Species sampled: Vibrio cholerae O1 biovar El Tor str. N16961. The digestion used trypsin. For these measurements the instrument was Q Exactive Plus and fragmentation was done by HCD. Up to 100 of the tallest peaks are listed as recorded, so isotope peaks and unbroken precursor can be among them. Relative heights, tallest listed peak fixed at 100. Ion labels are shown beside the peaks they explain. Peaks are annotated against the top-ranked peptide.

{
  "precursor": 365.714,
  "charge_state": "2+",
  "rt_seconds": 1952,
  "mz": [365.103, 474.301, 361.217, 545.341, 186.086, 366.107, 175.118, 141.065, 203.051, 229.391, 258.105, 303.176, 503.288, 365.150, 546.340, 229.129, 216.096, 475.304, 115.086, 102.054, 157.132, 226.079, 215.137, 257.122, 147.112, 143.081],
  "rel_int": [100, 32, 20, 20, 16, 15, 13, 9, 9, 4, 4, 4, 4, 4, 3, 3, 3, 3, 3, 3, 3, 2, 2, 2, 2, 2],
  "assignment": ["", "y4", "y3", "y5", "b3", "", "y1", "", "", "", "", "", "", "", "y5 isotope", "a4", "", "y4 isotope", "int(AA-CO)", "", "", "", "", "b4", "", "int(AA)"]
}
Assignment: GGAALSVR
Reliability: almost certain
Calculated mass: 729.4133 Da
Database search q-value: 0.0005
From protein: Signal recognition particle protein (ffh, Q9KUG1)